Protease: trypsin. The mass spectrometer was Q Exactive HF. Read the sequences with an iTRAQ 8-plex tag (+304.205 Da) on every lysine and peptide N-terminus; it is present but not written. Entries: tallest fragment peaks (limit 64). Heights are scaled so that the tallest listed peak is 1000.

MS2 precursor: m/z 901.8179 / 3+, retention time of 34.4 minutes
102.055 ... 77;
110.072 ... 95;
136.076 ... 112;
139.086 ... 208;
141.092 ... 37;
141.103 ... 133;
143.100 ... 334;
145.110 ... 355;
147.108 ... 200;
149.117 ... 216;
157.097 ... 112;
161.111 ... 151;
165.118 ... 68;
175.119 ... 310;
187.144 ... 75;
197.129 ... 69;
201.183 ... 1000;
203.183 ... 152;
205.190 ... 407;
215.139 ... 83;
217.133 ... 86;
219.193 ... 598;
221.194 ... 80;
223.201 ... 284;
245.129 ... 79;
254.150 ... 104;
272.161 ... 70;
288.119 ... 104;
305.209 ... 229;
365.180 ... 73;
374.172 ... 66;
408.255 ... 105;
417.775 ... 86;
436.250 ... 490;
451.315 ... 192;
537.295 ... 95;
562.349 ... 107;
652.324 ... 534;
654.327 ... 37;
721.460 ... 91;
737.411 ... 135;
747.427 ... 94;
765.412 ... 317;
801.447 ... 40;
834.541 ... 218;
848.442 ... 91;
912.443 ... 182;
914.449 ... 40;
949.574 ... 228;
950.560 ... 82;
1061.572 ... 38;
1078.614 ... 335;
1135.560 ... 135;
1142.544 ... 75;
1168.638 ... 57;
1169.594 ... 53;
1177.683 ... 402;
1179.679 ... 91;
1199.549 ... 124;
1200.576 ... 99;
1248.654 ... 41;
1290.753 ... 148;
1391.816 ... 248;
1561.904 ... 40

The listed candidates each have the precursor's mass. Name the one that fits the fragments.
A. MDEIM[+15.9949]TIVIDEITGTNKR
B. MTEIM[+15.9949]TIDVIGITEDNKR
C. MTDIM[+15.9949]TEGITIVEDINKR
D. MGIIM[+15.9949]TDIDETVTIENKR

C, namely MTDIM[+15.9949]TEGITIVEDINKR. How many b and y ions does each candidate match? 3 for A, 5 for B, 17 for C and 3 for D.

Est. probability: 99%
Ions assigned: immonium E at 102.06 | y1+ at 175.12 | int GIT-H2O at 254.15 | int GIT at 272.16 | int TEG at 288.12 | tag ion at 305.21 | a1+ at 408.26 | y4++ at 417.78 | b1+ at 436.25 | b2+ at 537.30 | b3+ at 652.32 | y3+ at 721.46 | a4+ at 737.41 | b4+ at 765.41 | y4+ at 834.54 | b5-CH4SO+ at 848.44 | b5+ at 912.44 | y5+ at 949.57 | y6-NH3+ at 1061.57 | y6+ at 1078.61 | b8-CH4SO+ at 1135.56 | b7+ at 1142.54 | y7+ at 1177.68 | b8+ at 1199.55 | y8+ at 1290.75 | y9+ at 1391.82 | y11+ at 1561.90